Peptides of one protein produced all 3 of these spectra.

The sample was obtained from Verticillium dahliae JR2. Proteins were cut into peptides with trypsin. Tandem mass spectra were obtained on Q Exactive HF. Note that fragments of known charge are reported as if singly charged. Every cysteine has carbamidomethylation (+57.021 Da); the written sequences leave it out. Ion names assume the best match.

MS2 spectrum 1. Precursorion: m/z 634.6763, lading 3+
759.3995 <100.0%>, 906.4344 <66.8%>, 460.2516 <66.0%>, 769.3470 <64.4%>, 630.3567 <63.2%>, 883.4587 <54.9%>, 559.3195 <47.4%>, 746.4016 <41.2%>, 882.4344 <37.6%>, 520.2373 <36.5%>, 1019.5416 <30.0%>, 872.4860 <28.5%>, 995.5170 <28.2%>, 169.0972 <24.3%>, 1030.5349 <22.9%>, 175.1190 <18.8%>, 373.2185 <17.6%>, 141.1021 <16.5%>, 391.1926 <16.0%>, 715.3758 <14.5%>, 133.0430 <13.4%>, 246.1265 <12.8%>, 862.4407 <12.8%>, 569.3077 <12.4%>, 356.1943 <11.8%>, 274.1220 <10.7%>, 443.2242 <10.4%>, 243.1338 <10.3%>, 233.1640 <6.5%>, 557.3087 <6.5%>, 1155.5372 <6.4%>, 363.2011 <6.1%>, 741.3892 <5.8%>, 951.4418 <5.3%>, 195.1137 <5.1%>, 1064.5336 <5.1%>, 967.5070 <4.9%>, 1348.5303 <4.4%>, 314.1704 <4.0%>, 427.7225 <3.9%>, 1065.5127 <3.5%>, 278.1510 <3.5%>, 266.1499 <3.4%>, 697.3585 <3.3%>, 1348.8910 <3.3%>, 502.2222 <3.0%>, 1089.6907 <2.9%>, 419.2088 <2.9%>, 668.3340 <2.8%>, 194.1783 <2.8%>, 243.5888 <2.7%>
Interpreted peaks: y1 +R at 175.1190; y3 +PT at 373.2185; y5 +VS at 559.3195; y6 +A at 630.3567; y7 +E at 759.3995; y8 +L at 872.4860; b2 +AP at 169.0972; b3 +P at 266.1499; b4 +P at 363.2011; b5 +P at 460.2516; b6 +P at 557.3087; b9 +PTQ at 883.4587; b10 +F at 1030.5349; y3-NH3 at 356.1943; y4-NH3 at 443.2242; y7-H2O at 741.3892; a2 at 141.1021; int. PP at 195.1137; int. LE at 243.1338; int. LEA at 314.1704
Proposed peptide: APPPPPPTQFLEAVSPTR, very high, 99%

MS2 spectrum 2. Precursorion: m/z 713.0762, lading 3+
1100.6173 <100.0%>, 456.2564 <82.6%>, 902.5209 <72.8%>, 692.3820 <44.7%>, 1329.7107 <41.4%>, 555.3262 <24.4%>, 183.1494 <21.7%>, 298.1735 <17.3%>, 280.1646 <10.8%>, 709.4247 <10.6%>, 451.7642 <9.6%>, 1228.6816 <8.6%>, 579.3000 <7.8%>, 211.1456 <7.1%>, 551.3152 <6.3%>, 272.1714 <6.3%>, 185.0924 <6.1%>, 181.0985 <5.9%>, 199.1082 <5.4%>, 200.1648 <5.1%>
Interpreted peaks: y2 +PR at 272.1714; y4 +PS at 456.2564; y5 +V at 555.3262; y6 +H at 692.3820; y8 +PI at 902.5209; y8²⁺ at 451.7642; y10 +PT at 1100.6173; y12 +GA at 1228.6816; y13 +T at 1329.7107; b2 +LP at 211.1456; b3 +S at 298.1735; b7 at 709.4247; b3-H2O at 280.1646; a2 at 183.1494; int. PT-H2O at 181.0985; int. PS at 185.0924; int. PT at 199.1082
Proposed peptide: LPSLANLVTGAPTPIHVPSPR, very high, 99%

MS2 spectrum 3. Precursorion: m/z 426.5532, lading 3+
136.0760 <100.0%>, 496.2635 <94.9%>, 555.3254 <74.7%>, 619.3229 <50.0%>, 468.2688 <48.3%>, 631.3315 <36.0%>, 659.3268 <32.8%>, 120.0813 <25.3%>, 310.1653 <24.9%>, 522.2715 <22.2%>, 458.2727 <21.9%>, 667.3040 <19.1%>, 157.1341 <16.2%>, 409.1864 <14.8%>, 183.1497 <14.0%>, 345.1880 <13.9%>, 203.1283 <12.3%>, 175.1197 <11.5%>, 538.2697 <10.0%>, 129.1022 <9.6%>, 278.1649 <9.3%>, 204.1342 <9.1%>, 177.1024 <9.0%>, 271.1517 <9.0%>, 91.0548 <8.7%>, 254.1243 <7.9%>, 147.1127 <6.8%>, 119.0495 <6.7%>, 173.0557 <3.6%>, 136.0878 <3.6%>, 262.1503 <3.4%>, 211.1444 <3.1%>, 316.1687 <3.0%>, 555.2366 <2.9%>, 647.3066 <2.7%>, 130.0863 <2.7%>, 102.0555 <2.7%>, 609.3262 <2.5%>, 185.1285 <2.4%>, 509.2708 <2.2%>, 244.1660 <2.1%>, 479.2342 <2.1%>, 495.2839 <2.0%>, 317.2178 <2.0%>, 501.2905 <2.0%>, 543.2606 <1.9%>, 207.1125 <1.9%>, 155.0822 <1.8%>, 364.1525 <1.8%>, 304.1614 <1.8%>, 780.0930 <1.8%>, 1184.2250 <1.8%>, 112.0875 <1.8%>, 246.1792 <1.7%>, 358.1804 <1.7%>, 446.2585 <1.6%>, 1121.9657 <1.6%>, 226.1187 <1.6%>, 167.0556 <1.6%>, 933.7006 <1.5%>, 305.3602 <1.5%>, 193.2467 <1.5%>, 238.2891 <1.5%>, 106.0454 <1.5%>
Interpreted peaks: y1 +R at 175.1197; y2 +S at 262.1503; y3 +M(ox) at 409.1864; y4 +L at 522.2715; y5 +P at 619.3229; y5²⁺ at 310.1653; b2 +NR at 271.1517; b5 +PGA at 496.2635; b6 +Y at 659.3268; y3-CH4SO at 345.1880; y4-CH4SO at 458.2727; y5-CH4SO at 555.3254; y5-CH4SO²⁺ at 278.1649; b2-NH3 at 254.1243; b5-NH3 at 479.2342; b10-H2O²⁺ at 543.2606; a5 at 468.2688; a6 at 631.3315; int. PG at 155.0822; int. PL-CO at 183.1497; int. PL at 211.1444; int. PGA at 226.1187; int. PLM(ox) at 358.1804; immonium R-NH3 at 112.0875; immonium Y at 136.0760
Proposed peptide: NRPGAYPLM(ox)SR, very high, 99%

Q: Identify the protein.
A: Velvet domain-containing protein (BJF96_g8878, A0AA45AHQ6).

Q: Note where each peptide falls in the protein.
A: LPSLANLVTGAPTPIHVPSPR (38-58), NRPGAYPLMSR (91-101), APPPPPPTQFLEAVSPTR (103-120).

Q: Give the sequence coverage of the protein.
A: 50 out of 457 residues (11%).